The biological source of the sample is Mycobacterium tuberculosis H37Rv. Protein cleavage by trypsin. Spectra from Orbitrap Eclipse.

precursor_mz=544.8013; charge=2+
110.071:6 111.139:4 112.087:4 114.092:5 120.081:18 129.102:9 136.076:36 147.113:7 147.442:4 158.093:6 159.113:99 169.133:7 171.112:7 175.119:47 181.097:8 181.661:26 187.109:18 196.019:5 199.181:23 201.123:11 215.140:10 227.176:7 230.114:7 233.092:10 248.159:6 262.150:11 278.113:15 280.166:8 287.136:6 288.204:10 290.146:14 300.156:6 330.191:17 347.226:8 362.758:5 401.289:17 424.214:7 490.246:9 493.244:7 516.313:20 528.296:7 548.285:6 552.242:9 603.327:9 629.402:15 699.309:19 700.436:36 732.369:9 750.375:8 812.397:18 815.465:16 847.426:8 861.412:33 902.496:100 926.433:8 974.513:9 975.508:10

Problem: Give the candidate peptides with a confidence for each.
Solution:
1. SVSDALDILR	0.99

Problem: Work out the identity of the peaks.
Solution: 112.087 is immonium R-NH3 | 158.093 is y1-NH3 | 159.113 is a2 | 175.119 is y1 | 187.109 is b2 | 288.204 is y2 | 300.156 is internal-DAL | 401.289 is y3 | 516.313 is y4 | 629.402 is y5 | 700.436 is y6 | 815.465 is y7 | 902.496 is y8
Probably co-isolated: LIEELWER [z=2] - 227.176 is b2 | 490.246 is y3 | 603.327 is y4 | 732.369 is y5 | 861.412 is y6